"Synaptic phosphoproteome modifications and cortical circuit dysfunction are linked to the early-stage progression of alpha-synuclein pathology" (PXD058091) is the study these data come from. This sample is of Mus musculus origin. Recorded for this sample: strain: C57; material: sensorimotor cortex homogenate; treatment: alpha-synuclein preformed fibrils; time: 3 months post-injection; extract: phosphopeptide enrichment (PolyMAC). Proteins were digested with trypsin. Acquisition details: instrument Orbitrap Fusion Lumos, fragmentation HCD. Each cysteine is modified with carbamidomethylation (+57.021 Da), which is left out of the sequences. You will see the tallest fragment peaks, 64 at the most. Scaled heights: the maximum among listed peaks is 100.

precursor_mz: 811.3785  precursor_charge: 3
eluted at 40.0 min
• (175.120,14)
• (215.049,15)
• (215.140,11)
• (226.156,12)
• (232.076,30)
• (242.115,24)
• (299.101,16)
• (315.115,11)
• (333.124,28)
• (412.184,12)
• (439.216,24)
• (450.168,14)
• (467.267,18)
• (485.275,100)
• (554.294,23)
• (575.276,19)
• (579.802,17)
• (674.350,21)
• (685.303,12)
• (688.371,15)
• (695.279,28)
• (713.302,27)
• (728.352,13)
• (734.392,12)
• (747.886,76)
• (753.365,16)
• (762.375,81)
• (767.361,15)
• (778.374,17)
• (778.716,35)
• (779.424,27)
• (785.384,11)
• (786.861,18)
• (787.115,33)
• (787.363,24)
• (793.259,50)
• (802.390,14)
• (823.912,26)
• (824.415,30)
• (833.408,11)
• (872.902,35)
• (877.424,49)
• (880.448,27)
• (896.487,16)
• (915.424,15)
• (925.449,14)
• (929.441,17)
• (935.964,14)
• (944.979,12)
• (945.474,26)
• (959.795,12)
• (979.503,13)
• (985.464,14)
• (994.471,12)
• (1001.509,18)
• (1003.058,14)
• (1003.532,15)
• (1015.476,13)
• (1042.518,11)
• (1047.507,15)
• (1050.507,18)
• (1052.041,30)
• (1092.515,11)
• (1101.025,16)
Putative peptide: ACTLELGPHQS(ph)PALPKS(ph)PPGSK, high, 85%
Modified residues: phosphorylation on S11 and phosphorylation on S17 | Molecular formula: C99H164N28O37P2S | Theoretical neutral mass: 2431.1008 Da | Backbone bonds with an ion: 7 of 21 | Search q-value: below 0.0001
Annotation:
- int(TL), 215.140
- int(PK), 226.156
- b2+, 232.076
- int(PGS), 242.115
- b3-H2O+, 315.115
- b3+, 333.124
- y8++, 439.216
- y5-H2O+, 467.267
- y5+, 485.275
- y6-H3PO4+, 554.294
- y11++, 579.802
- b13-NH3++, 713.302
- precursor-H3PO4+++, 778.716
- y14-H2O++, 786.861
- y14-H2O++ iso1, 787.363
- y16-H3PO4++, 823.912
- y16-H3PO4++ iso1, 824.415
- y16++, 872.902
- y8+, 877.424
- y17-H3PO4++, 880.448
- b17-H3PO4++, 925.449
- y17++, 929.441
- y18-H3PO4++, 944.979
- y19-H3PO4++, 1001.509
- y19++, 1050.507
- y20-H3PO4++, 1052.041
- y20-NH3++, 1092.515
- y20++, 1101.025